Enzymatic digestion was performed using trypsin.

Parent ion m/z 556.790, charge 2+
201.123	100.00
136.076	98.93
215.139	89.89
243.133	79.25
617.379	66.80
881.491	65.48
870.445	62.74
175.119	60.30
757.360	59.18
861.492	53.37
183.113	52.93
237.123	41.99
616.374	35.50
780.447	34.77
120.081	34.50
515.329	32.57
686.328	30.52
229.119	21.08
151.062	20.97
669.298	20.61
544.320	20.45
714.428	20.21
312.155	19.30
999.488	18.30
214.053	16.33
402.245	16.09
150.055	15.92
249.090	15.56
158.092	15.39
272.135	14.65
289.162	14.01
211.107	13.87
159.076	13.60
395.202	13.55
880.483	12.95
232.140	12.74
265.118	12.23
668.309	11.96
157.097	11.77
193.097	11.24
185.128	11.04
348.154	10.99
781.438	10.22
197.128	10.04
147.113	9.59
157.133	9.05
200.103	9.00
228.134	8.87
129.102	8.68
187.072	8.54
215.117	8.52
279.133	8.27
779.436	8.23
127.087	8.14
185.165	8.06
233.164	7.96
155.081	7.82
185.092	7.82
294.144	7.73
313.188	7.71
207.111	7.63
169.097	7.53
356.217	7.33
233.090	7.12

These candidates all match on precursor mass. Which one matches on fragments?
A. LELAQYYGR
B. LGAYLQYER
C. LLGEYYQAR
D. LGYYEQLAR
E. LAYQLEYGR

LELAQYYGR, listed as A. Matching b and y ions: 9 for A, 2 for B, 2 for C, 2 for D and 5 for E.

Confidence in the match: 0.99
Ions assigned: immonium Y (136.076), y1-NH3 (158.092), y1 (175.119), a2 (215.139), y2 (232.140), b2 (243.133), LAQ internal (313.188), b3 (356.217), y3 (395.202), y5-NH3 (669.298), y5 (686.328), y6 (757.360), y7 (870.445), y8 (999.488)